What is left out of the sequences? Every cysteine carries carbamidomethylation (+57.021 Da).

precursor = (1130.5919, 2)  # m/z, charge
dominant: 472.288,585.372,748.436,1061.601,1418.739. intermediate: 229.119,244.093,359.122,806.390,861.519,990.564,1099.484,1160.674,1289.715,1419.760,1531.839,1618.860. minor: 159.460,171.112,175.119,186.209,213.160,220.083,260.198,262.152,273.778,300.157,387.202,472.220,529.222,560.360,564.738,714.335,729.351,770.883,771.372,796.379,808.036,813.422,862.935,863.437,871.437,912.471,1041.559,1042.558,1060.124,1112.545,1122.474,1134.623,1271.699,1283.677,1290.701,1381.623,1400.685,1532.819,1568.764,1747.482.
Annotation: 175.119: y1; 262.152: y2; 472.288: y4; 585.372: y5; 748.436: y6; 861.519: y7; 990.564: y8; 1061.601: y9; 1160.674: y10; 1289.715: y11; 1418.739: y12; 1531.839: y13; 1618.860: y14; 171.112: b2; 529.222: b5; 729.351: b7; 1271.699: y11-H2O; 229.119: int DL; 244.093: int NE; 300.157: int EVA; 359.122: int NED
Peptide: GINEDLSLEEVAEIYLPLSR [0.98]
Mods: none
Molecular formula: C100H162N24O35
Theoretical neutral mass: 2259.1634 Da
Precursor error: +2.6 ppm
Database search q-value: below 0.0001
Source protein: Pantothenate kinase (coaA, P0A6I5)

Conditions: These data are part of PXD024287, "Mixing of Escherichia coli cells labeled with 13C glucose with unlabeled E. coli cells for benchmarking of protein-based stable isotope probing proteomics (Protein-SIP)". The origin of the sample is Escherichia coli. Recorded for this sample: strain: K-12; material: cell pellet; medium: M9 minimal medium with glucose. Digested with trypsin. Acquired on Q Exactive Plus with HCD.